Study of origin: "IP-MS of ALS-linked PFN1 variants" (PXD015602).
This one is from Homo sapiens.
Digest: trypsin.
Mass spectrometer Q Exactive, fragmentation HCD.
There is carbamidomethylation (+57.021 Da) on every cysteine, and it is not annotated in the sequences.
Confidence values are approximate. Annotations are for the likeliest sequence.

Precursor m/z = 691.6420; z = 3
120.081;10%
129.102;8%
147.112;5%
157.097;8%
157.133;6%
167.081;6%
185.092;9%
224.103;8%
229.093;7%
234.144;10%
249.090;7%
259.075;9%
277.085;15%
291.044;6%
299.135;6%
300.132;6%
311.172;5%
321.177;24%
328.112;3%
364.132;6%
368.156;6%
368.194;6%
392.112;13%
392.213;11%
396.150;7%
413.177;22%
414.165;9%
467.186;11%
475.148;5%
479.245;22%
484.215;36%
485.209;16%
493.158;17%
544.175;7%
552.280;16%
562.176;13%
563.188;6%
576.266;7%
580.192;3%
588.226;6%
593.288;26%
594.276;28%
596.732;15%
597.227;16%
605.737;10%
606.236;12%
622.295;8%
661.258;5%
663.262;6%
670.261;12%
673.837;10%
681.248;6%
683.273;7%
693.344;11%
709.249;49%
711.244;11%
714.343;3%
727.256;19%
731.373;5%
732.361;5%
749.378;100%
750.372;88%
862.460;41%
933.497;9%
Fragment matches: 147.112 [y1]; 234.144 [y2]; 321.177 [y3]; 392.213 [y4]; 479.245 [y5]; 593.288 [y6]; 749.378 [y8]; 862.460 [y9]; 933.497 [y10]; 673.837 [y15^2+]; 277.085 [b2]; 392.112 [b3]; 493.158 [b4]; 580.192 [b5]; 727.256 [b6]; 129.102 [y1-H2O]; 576.266 [y6-NH3]; 731.373 [y8-H2O]; 259.075 [b2-H2O]; 328.112 [b3-CH4SO]; 475.148 [b4-H2O]; 562.176 [b5-H2O]; 663.262 [b6-CH4SO]; 709.249 [b6-H2O]; 249.090 [a2]; 157.097 [int. GV]; 167.081 [int. PS-H2O]; 185.092 [int. PS]; 299.135 [int. PSGG]; 120.081 [imm. F]
Matches: {"M[+15.9949]EDTSFPSGGN[+0.9840]AIGVNSASSK": "leaning, 80%", "M[+15.9949]EDTSFPSGGNAIGVNSASSK as its M+1 isotope": "doubtful, 10%"}
Source protein: Protein enabled homolog (ENAH, Q8N8S7)